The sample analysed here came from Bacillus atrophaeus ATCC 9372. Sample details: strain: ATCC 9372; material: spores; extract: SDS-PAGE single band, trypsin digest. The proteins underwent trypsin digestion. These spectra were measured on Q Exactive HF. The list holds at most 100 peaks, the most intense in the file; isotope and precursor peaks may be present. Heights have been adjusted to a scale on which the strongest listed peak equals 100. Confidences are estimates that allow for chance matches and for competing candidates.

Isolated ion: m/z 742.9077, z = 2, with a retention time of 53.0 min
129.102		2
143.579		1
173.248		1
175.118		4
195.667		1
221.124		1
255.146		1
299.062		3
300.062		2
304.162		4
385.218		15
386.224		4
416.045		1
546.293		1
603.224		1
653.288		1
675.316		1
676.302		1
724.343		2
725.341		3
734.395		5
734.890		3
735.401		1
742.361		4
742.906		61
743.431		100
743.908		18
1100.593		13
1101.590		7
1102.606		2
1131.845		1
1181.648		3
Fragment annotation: 175.118: y1 +R, 304.162: y2 +E, 546.293: y4 +LE, 1100.593: y9, 385.218: b3 +RID, 1181.648: b10, 734.395: parent-NH3++, 742.906: parent++, 386.224: b3 iso1, 734.890: parent-NH3++ iso1, 1101.590: y9 iso1
Peptide call: RIDPSKLELEER
P(correct): 90%
Modifications: none; Calculated monoisotopic mass: 1483.7995 Da; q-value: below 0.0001; Organism: Bacillus atrophaeus; Measured neutral mass: 1483.801 Da; Order taken from the database: R1-D3, P4-E8, L9-E10